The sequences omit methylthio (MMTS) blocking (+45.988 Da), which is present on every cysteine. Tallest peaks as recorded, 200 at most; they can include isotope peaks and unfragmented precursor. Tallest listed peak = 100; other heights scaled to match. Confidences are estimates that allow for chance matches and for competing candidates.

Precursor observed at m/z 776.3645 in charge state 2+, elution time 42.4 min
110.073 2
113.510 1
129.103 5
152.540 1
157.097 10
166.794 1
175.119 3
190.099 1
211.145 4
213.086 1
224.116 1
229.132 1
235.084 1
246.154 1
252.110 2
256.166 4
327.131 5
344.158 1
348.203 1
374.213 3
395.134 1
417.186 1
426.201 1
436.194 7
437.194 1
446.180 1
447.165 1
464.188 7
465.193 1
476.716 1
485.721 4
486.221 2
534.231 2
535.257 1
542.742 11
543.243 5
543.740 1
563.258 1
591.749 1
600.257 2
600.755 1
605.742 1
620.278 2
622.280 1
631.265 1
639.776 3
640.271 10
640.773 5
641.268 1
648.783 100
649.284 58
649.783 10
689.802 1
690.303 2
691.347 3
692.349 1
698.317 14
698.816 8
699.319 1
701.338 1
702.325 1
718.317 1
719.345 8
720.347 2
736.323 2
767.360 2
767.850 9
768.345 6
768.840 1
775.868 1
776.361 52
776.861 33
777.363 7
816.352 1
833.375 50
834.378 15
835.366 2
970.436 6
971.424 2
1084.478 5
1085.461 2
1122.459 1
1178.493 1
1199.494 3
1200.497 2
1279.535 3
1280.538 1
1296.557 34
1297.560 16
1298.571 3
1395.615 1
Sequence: GVVPDNHPNCVGAAR
Reliability: secure
Theoretical neutral mass: 1550.7082 Da
Mass error: +4.0 ppm
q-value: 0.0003
Precursor neutral mass: 1550.714 Da
Residues whose order the peaks leave open: G1-V2, C10-V11, G12-A13
Peak annotations: 110.073 imm. H, 129.103 a2, 157.097 b2, 175.119 y1, 213.086 int. PD, 224.116 int. NH-CO, 229.132 y2-NH3, 246.154 y2, 252.110 int. NH, 256.166 b3, 327.131 int. PDN, 374.213 y4, 426.201 int. VPDN, 464.188 int. PDNH, 465.193 int. PDNH+i, 485.721 y9²⁺, 486.221 y9²⁺+i, 534.231 y10-NH3²⁺, 542.742 y10²⁺, 543.243 y10²⁺+i, 543.740 y10²⁺+2i, 600.257 y11²⁺, 600.755 y11²⁺+i, 622.280 y6, 639.776 y12-H2O²⁺, 640.271 y12-NH3²⁺, 640.773 y12-NH3²⁺+i, 648.783 y12²⁺, 649.284 y12²⁺+i, 649.783 y12²⁺+2i, 689.802 y13-NH3²⁺, 690.303 y13-NH3²⁺+i, 698.317 y13²⁺, 698.816 y13²⁺+i, 699.319 y13²⁺+2i, 701.338 b7-H2O, 702.325 b7-NH3, 719.345 b7, 720.347 b7+i, 736.323 y7, 767.360 prec-H2O²⁺, 767.850 prec-NH3²⁺, 768.345 prec-NH3²⁺+i, 768.840 prec-NH3²⁺+2i, 776.361 prec²⁺, 776.861 prec²⁺+i, 777.363 prec²⁺+2i, 816.352 y8-NH3, 833.375 y8, 834.378 y8+i, 970.436 y9, 1084.478 y10, 1199.494 y11, 1200.497 y11+i, 1279.535 y12-NH3, 1280.538 y12-NH3+i, 1296.557 y12, 1297.560 y12+i, 1298.571 y12+2i, 1395.615 y13

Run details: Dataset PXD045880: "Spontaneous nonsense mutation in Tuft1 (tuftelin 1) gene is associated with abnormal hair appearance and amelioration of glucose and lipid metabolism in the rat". The sample derives from Rattus norvegicus. Sample conditions: strain: BXH6 recombinant inbred; material: liver; genotype: wild type. The peptides result from digestion with trypsin. Acquired on Orbitrap Exploris 480 with HCD.